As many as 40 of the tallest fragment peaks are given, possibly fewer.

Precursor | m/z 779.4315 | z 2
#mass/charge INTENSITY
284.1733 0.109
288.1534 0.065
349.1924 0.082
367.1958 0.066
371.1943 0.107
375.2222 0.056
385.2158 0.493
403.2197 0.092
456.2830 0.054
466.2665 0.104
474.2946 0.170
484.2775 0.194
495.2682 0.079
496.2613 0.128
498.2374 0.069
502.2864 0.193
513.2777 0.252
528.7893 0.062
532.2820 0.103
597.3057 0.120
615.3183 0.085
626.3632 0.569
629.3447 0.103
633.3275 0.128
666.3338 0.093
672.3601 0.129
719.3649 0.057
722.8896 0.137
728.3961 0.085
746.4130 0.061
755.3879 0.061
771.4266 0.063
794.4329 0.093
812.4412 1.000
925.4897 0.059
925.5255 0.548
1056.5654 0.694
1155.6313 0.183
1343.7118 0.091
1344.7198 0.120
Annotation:
  284.1733 y2
  385.2158 y3
  513.2777 y4
  626.3632 y5
  812.4412 y6
  925.5255 y7
  1056.5654 y8
  528.7893 y8^2+
  1155.6313 y9
  1343.7118 y11
  672.3601 y11^2+
  722.8896 y12^2+
  403.2197 b4
  502.2864 b5
  633.3275 b6
  746.4130 b7
  495.2682 y4-H2O
  794.4329 y6-H2O
  484.2775 b5-H2O
  615.3183 b6-H2O
  728.3961 b7-H2O
  375.2222 a4
  474.2946 a5
  288.1534 int STV
  1344.7198 y11 iso1
Likeliest peptide: LTSTVMLWLQTHK, probability 0.99
Modified residues: none; Chemical formula: C71H116N18O19S; Precursor mass error: +6.4 ppm; Share of listed intensity explained: 82%; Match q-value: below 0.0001; Order taken from the database: S3-T4, H12-K13

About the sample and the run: The sample was sourced from Adineta vaga. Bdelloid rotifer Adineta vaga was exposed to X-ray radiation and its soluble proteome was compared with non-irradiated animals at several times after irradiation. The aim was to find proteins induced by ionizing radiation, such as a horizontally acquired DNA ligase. Recorded for this sample: material: whole animal soluble protein extract. The proteins underwent trypsin digestion. Instrument | timsTOF Pro.